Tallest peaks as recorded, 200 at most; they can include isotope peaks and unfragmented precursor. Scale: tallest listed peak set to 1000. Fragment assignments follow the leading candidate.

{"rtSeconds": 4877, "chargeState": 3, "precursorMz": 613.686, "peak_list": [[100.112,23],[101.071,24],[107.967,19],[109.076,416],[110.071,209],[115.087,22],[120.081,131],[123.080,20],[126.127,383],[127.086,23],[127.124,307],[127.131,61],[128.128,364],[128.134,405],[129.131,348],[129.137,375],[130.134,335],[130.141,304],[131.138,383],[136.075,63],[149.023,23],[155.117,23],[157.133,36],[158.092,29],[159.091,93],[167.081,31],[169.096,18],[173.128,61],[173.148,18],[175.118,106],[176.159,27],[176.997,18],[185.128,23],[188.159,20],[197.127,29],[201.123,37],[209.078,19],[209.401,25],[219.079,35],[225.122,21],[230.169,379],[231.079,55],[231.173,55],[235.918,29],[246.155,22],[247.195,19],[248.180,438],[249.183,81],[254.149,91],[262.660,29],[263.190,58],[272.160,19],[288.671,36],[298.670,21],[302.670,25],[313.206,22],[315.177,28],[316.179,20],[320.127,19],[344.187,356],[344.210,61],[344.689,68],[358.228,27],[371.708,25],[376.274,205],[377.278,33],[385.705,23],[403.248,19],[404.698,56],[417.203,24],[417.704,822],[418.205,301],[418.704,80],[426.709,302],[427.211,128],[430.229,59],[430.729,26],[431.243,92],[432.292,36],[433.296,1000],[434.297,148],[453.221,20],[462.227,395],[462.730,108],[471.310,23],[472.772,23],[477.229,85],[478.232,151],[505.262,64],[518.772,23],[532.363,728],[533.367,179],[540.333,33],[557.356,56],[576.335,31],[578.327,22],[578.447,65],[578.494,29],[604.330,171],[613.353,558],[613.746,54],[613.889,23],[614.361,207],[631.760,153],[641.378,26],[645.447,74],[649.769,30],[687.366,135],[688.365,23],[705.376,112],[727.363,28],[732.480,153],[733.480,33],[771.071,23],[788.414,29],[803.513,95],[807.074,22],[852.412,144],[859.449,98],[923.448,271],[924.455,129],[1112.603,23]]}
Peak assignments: 101.071 Imm-Q, 126.127 tag reporter, 127.124 tag reporter, 127.131 tag reporter, 128.128 tag reporter, 128.134 tag reporter, 129.131 tag reporter, 129.137 tag reporter, 130.134 tag reporter, 130.141 tag reporter, 131.138 tag reporter, 230.169 cleaved tag, 231.173 cleaved tag isotope, 254.149 int(LAS-H2O), 272.160 int(LAS), 320.127 int(TM(ox)A), 358.228 y5-NH3 2+, 376.274 y1, 377.278 y1 isotope, 433.296 y2, 434.297 y2 isotope, 505.262 b2, 532.363 y3, 533.367 y3 isotope, 540.333 b3-CH4SO, 576.335 a3, 604.330 b3, 641.378 b4-CH4SO, 645.447 y4, 687.366 b4-H2O, 688.365 b4-H2O isotope, 705.376 b4, 732.480 y5, 733.480 y5 isotope, 788.414 b5-CH4SO, 803.513 y6, 852.412 b5, 859.449 b6-CH4SO, 923.448 b6, 924.455 b6 isotope
Proposed peptides: {"(tmt)-M(ox)QVTM(ox)ALASLVGK(tmt)": 0.99}
Modified residues: a TMT 6/10/11-plex tag on the N-terminus, oxidation on M1, oxidation on M5 and a TMT 6/10/11-plex tag on K13
Formula: C74[13C]8H145N17[15N]2O23S2
Monoisotopic mass: 1838.0411 Da
Protein: Dedicator of cytokinesis protein 8 (Dock8, Q8C147)
Protein positions: 1550-1562
Observed mass: 1838.036 Da

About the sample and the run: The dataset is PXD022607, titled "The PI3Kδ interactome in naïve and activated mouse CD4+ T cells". Sampled organism(s): Mus musculus. Enzyme used for proteolysis: trypsin. Mass spectrometer: Q Exactive Plus. Fragmentation method: HCD.